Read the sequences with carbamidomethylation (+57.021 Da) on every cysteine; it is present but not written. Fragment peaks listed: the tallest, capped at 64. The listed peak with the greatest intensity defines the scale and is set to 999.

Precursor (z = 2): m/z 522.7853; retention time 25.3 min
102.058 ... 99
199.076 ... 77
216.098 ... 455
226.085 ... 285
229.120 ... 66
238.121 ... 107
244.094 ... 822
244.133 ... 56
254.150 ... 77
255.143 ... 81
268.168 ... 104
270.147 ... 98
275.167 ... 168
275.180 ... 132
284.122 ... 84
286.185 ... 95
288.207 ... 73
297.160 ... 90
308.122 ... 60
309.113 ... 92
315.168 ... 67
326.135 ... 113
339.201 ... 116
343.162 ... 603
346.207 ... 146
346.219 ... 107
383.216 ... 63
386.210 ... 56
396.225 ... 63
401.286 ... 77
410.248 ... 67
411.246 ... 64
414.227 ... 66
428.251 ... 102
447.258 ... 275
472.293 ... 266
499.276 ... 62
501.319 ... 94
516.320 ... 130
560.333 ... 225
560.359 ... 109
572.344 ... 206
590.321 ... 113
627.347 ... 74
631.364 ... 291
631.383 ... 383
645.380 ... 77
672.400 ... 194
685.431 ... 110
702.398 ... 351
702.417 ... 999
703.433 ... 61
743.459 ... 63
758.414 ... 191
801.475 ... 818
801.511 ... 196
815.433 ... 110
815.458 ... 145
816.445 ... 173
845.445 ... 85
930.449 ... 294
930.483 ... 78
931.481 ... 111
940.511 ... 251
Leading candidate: NEVAALTAAGK
Confidence: very high
Modified residues: none
Elemental formula: C44H77N13O16
Monoisotopic mass: 1043.5611 Da
Mass error: -4.9 ppm
Source protein: ATP synthase F(1) complex subunit gamma, mitochondrial (Atp5f1c, Q91VR2)
Location: 116-126
Taxon: Mus musculus
Precursor neutral mass: 1043.556 Da
Interpreted peaks:
y8: 702.417
b2: 244.094
y9: 801.475
b3: 343.162
a2: 216.098
y7: 631.383
b2-H2O: 226.085
y5: 447.258
y6: 560.333
y3: 275.167
y4: 346.207
b3-NH3: 326.135
a3: 315.168
internal-EV: 229.120

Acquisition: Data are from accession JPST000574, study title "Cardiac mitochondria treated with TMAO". In terms of species, the sample is from Mus musculus. Experimental condition: run type: fraction series; material: cardiac mitochondria; extract: SDS-PAGE in-gel tryptic digest. Protein cleavage by trypsin. Instrument = TripleTOF 5600.